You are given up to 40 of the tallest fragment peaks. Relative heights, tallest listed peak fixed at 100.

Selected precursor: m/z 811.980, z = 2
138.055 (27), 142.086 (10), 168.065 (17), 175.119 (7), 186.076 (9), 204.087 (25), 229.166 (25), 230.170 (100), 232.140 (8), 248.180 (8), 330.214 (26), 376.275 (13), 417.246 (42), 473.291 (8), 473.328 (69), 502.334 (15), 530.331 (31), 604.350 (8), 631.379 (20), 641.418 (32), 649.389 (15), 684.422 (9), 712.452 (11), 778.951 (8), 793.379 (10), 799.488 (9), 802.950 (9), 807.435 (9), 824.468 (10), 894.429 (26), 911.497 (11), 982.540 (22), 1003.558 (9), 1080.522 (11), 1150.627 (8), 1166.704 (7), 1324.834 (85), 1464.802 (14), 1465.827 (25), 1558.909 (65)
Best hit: (ac)-PEPTK(tmt)SAPAPK(tmt) (99%)
Mods: acetylation on the N-terminus, a TMT 6/10/11-plex tag on K5 and a TMT 6/10/11-plex tag on K11 | Monoisotopic mass: 1621.9445 Da | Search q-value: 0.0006 | From protein: Histone H2B type 1-D (H2BC5, P58876) | Protein's organism: Homo sapiens | Residues whose order the peaks leave open: P1-K5, P8-A9
Fragment assignments: 376.275 [y1], 473.328 [y2], 641.418 [y4], 712.452 [y5], 799.488 [y6], 824.468 [b5], 911.497 [b6], 982.540 [b7], 1150.627 [b9], 807.435 [b5-NH3], 230.170 [intact tag]

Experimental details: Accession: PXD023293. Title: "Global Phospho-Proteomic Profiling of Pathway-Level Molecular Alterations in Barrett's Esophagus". The sample comes from Homo sapiens. Cleavage enzyme: trypsin. Run on Q Exactive HF-X. Fragment peaks have been charge-reduced to 1+ wherever their charge could be determined.